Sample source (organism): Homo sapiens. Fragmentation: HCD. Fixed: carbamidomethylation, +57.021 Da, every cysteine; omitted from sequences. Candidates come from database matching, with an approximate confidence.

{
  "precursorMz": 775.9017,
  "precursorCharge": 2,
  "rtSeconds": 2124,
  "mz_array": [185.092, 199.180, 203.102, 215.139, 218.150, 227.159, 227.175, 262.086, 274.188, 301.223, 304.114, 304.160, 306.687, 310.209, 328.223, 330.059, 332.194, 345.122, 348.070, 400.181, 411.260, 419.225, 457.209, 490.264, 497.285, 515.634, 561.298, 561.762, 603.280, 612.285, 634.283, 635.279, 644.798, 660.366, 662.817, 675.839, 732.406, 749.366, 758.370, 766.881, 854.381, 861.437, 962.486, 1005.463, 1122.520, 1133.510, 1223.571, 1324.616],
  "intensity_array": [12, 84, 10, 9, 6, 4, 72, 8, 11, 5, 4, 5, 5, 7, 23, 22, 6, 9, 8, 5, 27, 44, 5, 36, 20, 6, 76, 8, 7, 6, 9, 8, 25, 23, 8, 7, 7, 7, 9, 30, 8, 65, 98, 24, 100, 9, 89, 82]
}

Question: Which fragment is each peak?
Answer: 218.15 y2 | 332.19 y3 | 419.23 y4 | 490.26 y5 | 561.30 y6 | 660.37 y7 | 861.44 y9 | 962.49 y10 | 1122.52 y11 | 561.76 y11(2+) | 1223.57 y12 | 612.29 y12(2+) | 1324.62 y13 | 662.82 y13(2+) | 227.18 b2 | 328.22 b3 | 603.28 y12-H2O(2+) | 310.21 b3-H2O | 411.26 b4-H2O | 199.18 a2 | 766.88 parent-H2O(2+) | 185.09 int TT-H2O | 203.10 int TT | 215.14 int LT | 262.09 int TC

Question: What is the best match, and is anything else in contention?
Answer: {"LLTTCTSNVAASNAK": 0.99}

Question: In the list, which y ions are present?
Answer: y2, y3, y4, y5, y6, y7, y9, y10, y11, y12 and y13.

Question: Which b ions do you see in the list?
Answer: b2 and b3.

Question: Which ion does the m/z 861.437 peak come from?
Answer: The peak at m/z 861.437 is y9: the last 9 residues (SNVAASNAK), charge 1+.

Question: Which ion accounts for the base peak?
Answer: The ion y11 accounts for m/z 1122.520: the last 11 residues (CTSNVAASNAK), charge 1+.